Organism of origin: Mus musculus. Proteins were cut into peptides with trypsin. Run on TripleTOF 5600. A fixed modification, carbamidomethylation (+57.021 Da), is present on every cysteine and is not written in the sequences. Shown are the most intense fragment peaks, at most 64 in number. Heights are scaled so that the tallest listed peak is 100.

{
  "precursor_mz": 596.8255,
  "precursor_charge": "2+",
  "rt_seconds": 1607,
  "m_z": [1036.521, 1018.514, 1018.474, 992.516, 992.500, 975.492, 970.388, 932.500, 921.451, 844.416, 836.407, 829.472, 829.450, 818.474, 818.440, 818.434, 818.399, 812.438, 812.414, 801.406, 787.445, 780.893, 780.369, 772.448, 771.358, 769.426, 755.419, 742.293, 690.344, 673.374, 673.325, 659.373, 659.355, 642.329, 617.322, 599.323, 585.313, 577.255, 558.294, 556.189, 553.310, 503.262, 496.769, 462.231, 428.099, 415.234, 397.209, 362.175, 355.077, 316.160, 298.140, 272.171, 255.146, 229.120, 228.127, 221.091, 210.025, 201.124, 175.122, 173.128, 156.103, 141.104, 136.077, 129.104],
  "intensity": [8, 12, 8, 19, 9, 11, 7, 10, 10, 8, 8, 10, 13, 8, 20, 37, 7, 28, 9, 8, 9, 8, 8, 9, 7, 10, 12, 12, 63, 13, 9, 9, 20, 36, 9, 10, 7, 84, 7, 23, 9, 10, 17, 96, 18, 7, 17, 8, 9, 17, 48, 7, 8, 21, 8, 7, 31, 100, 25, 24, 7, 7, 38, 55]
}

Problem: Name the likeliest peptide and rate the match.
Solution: SLYGLGSSRPR (99%)

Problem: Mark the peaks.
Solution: y1+ = 175.122 | y2+ = 272.171 | y6+ = 659.355 | y7+ = 772.448 | y8+ = 829.472 | y8++ = 415.234 | y9+ = 992.516 | y9++ = 496.769 | y10++ = 553.310 | b2+ = 201.124 | b10+ = 1018.514 | y2-NH3+ = 255.146 | y5-NH3+ = 585.313 | y6-NH3+ = 642.329 | y7-NH3+ = 755.419 | y8-NH3+ = 812.438 | y9-NH3+ = 975.492 | a2+ = 173.128 | imm. Y = 136.077

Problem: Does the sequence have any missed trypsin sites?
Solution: No missed sites.